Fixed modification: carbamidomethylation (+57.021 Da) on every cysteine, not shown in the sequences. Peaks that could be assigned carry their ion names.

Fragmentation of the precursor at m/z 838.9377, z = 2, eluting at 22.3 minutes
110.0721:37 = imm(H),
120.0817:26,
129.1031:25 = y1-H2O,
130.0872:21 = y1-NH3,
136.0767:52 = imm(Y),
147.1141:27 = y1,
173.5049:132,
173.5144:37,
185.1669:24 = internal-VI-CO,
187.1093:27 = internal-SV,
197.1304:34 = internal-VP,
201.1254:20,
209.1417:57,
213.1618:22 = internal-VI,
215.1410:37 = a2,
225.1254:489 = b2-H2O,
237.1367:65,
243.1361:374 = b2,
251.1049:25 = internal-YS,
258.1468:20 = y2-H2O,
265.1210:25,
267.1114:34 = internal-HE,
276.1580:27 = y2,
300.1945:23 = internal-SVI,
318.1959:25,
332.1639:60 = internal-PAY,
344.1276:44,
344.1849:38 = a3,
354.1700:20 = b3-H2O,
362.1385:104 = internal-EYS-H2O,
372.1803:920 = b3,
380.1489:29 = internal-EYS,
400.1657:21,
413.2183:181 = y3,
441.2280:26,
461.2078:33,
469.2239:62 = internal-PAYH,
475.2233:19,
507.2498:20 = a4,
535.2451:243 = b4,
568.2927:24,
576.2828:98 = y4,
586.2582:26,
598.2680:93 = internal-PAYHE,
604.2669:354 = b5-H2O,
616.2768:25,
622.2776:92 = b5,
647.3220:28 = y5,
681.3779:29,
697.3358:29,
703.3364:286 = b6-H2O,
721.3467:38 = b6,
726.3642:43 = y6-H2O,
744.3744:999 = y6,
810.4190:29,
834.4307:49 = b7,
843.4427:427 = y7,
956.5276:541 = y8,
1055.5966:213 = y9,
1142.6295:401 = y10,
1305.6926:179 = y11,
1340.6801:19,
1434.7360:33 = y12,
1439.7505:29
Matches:
1) (ac)-SIEYSVIVPAYHEK (99%)
Modified residues: acetylation on the N-terminus
Elemental formula: C78H117N17O24
Theoretical neutral mass: 1675.8457 Da
Error: +9.0 ppm
Intensity explained: 90%
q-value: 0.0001
Protein match: Dolichol-phosphate mannosyltransferase (DPM1, P14020)
Measured neutral mass: 1675.861 Da
Order not fixed by the main ion series: S1-I2

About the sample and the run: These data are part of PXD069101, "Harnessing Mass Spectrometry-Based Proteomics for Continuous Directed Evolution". Taxon: Saccharomyces cerevisiae. Recorded for this sample: method: nano C18 LC, Orbitrap Fusion DDA, label-free. Protein cleavage by trypsin. The peptide ions were fragmented by HCD.